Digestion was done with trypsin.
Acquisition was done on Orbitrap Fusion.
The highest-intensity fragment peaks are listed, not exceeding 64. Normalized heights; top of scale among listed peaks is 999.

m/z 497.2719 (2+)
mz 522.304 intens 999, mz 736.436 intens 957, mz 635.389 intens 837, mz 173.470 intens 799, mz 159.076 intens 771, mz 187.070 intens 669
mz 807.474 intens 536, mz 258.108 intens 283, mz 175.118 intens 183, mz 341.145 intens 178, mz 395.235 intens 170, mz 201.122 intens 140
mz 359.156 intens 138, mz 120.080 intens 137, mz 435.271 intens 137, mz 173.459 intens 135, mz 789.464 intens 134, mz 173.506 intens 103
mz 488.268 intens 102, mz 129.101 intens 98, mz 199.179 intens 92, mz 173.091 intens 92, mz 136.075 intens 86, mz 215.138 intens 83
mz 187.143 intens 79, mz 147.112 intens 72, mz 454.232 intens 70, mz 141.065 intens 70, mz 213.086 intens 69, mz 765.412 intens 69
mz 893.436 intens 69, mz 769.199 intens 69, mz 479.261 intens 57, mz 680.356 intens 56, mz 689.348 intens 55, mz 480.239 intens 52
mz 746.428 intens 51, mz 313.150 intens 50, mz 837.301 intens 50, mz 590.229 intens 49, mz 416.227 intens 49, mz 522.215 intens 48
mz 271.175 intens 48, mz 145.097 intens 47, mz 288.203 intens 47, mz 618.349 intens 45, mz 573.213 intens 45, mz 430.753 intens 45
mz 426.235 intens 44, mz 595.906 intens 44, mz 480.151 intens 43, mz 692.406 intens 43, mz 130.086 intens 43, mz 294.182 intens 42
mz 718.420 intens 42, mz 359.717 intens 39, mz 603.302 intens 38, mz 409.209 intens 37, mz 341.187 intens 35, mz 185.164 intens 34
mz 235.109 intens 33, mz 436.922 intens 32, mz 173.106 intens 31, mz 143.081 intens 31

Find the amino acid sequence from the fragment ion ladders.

Taking the precursor at m/z 497.2719 with its charge of 2+, we get a neutral mass of 992.529 Da.

We read the y series from the C-terminus, starting from water plus a proton (19.018):
y1 175.118: +156.100 = R
y2 288.203: +113.085 = L/I
y3 435.271: +147.068 = F
y4 522.304: +87.033 = S
y5 635.389: +113.085 = L/I
y6 736.436: +101.047 = T
y7 807.474: +71.038 = A
MH+ exceeds the last y ion by 186.06, corresponding to a gap (could be W, or A + D, or E + G, in either order)

b ladder (N-terminus first), start = proton (1.007):
b? 187.070: +186.063 = a gap (could be W, or A + D, or E + G, in either order)
b? 258.108: +71.038 = A
b? 359.156: +101.048 = T

So far the sequence reads (186.063 Da)ATLSFLR, with masses in place of the unread parts. Each L may be isoleucine.

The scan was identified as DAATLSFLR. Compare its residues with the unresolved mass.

DA accounts for the 186.063 gap (calc. 186.064).
Its calculated mass is 992.529 Da, and the precursor gives 992.529.

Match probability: 99%
Fragment matches: [(120.08, "immonium F"), (143.08, "internal AA"), (145.10, "internal AT-CO"), (159.08, "a2"), (173.09, "internal AT"), (175.12, "y1"), (187.07, "b2"), (187.14, "internal TL-CO"), (201.12, "internal LS"), (215.14, "internal TL"), (235.11, "internal SF"), (258.11, "b3"), (271.18, "y2-NH3"), (288.20, "y2"), (341.15, "b4-H2O"), (359.16, "b4"), (359.72, "y6-H2O 2+"), (395.24, "y7-H2O 2+"), (430.75, "y8-H2O 2+"), (435.27, "y3"), (454.23, "b5-H2O"), (488.27, "precursor-H2O 2+"), (522.30, "y4"), (635.39, "y5"), (718.42, "y6-H2O"), (736.44, "y6"), (789.46, "y7-H2O"), (807.47, "y7")]